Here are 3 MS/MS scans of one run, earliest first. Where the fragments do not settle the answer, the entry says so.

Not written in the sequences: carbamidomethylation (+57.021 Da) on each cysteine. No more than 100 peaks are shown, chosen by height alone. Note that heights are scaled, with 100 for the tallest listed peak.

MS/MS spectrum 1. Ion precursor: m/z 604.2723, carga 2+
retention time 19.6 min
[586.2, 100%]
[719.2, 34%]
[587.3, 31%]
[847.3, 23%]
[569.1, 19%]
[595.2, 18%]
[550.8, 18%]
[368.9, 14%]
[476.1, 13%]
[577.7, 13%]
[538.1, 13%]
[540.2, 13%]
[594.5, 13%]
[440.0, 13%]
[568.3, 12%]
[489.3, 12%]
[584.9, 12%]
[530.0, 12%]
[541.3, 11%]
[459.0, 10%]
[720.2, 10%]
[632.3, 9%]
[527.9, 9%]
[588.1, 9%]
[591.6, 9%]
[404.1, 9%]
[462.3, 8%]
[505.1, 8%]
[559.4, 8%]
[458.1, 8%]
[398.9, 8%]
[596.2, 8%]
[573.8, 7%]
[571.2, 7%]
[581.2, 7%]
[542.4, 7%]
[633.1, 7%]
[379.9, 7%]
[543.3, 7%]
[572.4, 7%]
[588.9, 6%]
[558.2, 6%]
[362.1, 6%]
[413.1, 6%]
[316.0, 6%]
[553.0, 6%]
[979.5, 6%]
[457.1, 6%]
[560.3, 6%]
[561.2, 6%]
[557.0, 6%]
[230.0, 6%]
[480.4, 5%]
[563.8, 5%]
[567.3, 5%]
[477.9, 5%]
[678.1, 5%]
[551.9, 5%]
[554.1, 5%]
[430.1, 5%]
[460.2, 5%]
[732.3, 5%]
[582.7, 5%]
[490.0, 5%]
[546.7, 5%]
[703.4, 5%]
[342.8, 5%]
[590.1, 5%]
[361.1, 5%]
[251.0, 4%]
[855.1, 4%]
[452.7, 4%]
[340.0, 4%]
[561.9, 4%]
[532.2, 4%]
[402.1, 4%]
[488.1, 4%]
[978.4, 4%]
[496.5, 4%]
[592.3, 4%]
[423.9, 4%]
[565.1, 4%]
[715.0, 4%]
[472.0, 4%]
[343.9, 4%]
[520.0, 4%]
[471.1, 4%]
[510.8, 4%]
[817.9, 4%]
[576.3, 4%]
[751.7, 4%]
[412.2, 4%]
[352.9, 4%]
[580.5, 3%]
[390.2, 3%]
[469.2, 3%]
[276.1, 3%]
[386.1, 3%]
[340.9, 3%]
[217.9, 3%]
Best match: N[+0.9840]NMQSGVNNTK
Assignment confidence: 65%
Alternative assignments: NN[+0.9840]MQSGVNNTK (30%)
Peaks accounted for under the best match:
230.0 → b2+
361.1 → b3+
362.1 → y3+
459.0 → y4-NH3+
471.1 → b4-H2O+
472.0 → b4-NH3+
476.1 → y4+
595.2 → parent-H2O++
632.3 → y6+
719.2 → y7+
720.2 → y7+ iso1
732.3 → b7+
847.3 → y8+
978.4 → y9+

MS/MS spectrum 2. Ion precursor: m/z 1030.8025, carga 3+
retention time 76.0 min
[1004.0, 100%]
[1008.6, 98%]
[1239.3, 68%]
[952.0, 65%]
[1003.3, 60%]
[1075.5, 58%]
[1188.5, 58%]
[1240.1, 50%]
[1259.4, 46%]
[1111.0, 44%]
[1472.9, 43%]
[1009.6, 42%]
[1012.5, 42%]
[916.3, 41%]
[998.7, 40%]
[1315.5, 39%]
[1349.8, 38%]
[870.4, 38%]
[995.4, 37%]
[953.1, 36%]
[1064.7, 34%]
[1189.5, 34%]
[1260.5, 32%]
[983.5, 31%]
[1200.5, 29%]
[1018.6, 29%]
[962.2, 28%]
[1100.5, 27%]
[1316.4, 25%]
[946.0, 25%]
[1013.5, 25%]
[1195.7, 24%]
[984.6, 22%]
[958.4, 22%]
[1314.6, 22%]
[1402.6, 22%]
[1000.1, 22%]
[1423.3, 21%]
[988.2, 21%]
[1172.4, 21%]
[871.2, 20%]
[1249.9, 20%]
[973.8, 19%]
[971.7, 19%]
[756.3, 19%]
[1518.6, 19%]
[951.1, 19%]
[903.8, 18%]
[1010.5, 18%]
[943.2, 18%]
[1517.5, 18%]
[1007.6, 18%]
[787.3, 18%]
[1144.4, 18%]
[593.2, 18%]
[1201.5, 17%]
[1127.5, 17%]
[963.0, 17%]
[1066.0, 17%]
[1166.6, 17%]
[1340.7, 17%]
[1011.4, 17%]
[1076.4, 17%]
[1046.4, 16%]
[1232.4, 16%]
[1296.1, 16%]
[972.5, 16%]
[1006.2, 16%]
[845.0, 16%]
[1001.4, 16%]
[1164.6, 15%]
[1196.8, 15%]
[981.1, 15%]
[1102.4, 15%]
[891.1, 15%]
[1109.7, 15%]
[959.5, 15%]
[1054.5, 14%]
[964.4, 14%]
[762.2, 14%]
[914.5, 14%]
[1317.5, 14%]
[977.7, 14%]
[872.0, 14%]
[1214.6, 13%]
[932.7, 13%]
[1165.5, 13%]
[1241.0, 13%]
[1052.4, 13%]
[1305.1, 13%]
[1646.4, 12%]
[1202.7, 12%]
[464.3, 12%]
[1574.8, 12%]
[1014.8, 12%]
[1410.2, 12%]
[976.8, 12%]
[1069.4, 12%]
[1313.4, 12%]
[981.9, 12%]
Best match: M[+15.9949]KEEEVEALLAGQEDSN[+0.9840]GCINYEAFVK
Assignment confidence: 95%
Mods: oxidation on M1 and deamidation on N17
Calculated mass: 3089.3845 Da
Stretches of unproven order: M1-E5, G12-E14, G18-C19
Peaks accounted for:
464.3 → y4+
593.2 → y5+
756.3 → y6+
762.2 → b6+
787.3 → b14++
845.0 → b15++
870.4 → y7+
871.2 → y7+ iso1
916.3 → y16++
946.0 → b17++
952.0 → y17++
962.2 → b8+
983.5 → y8+
984.6 → y8+ iso1
1008.6 → y18++
1054.5 → b19++
1064.7 → y19++
1075.5 → b9+
1076.4 → b9+ iso1
1100.5 → y20++
1111.0 → b20++
1188.5 → b10+
1189.5 → b10+ iso1
1200.5 → y10+
1201.5 → y10+ iso1
1214.6 → y22++
1259.4 → b11+
1260.5 → b11+ iso1
1315.5 → y11+
1316.4 → y11+ iso1
1349.8 → b24++
1402.6 → y12+
1423.3 → b25++
1472.9 → b26++
1517.5 → y13+
1518.6 → y13+ iso1

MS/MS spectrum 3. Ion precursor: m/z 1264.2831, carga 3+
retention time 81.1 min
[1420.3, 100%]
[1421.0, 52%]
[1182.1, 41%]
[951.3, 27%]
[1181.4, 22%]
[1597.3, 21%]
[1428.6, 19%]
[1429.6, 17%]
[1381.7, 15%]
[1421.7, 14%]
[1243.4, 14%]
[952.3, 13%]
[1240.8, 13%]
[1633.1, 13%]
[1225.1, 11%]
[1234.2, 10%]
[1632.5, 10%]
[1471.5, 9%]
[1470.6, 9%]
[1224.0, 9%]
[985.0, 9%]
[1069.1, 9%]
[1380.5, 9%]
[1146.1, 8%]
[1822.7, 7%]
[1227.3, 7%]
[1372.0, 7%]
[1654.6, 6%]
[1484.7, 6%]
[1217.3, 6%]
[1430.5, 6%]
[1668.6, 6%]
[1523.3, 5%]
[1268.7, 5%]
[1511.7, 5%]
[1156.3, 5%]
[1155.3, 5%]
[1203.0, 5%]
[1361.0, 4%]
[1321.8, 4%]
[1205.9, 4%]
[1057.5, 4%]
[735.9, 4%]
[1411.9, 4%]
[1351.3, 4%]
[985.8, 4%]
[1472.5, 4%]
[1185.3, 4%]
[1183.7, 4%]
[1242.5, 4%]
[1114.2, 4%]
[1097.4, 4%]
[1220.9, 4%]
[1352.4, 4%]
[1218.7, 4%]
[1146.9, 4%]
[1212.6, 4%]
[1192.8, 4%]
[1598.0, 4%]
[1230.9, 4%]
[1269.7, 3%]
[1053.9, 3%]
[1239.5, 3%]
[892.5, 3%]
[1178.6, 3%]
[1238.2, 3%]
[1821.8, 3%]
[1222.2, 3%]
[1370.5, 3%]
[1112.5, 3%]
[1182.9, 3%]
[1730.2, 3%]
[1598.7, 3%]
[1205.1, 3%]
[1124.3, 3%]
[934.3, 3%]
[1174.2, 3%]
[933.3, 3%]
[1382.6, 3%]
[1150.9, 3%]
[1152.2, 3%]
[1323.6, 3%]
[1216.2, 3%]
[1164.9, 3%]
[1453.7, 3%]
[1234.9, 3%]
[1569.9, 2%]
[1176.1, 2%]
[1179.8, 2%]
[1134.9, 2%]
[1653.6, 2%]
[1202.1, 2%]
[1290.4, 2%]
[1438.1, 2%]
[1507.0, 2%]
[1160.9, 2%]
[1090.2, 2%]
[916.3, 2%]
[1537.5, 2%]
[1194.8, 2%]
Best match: GVSSPVAGPAQPPPWPQ[+0.9840]PAPWSQPAFYDSSEQIASR
Assignment confidence: 65%
Alternative assignments: GVSSPVAGPAQPPPWPQPAPWSQPAFYDSSEQIASR selected as M+1 (15%)
Peaks accounted for under the best match:
951.3 → b11+
952.3 → b11+ iso1
985.0 → y17++
1069.1 → y19++
1155.3 → y10+
1182.1 → y21++
1242.5 → b14+
1323.6 → y23++
1372.0 → y24++
1420.3 → y25++
1428.6 → b15+
1429.6 → b15+ iso1
1470.6 → y13+
1471.5 → y13+ iso1
1484.7 → y26++
1597.3 → y29++
1598.7 → y14+
1633.1 → y30++
1654.6 → b17+
1822.7 → b19+

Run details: Proteins were subjected to digestion with trypsin. Precursor fragmentation: CID. MS2 resolution: low (0.5 m/z tolerance).